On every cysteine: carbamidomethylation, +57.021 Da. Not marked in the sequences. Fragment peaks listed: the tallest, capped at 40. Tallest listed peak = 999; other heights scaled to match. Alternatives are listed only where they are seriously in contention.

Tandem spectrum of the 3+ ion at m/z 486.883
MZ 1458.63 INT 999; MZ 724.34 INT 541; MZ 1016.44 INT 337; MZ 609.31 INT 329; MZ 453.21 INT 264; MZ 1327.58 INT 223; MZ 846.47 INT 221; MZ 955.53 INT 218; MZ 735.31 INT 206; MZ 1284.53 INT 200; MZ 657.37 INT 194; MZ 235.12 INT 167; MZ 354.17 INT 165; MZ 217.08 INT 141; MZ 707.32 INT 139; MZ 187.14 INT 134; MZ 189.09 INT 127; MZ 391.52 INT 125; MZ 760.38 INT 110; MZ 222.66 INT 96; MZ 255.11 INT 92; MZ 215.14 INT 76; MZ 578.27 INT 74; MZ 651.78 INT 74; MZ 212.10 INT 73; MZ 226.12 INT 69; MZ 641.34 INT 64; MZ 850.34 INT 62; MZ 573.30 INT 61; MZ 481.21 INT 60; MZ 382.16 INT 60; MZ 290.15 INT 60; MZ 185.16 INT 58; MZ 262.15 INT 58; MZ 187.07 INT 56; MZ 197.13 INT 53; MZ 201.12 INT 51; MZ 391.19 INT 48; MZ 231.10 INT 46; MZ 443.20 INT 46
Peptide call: GGGDRYEDRYDR [99%]
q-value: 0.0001 | Species: Homo sapiens | Observed mass: 1457.627 Da | Order taken from the database: G1-R5, Y6-E7
Fragment ions: 1458.63: p, 724.34: y5, 1016.44: y7, 609.31: y4, 453.21: y3, 1327.58: y10-17, 735.31: b7, 1284.53: b11, 707.32: y5-17, 578.27: y8-17^2, 481.21: p-17^3, 290.15: y2, 443.20: b5

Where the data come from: The sample was prepared from Homo sapiens. Recorded for this sample: strain: SupT1; material: Flag immunoprecipitate from cell lysate. The enzyme used for digestion was trypsin. MS instrument: Q Exactive. These are deconvoluted peaks, so an ion of higher charge, the precursor included, can appear at its 1+ m/z.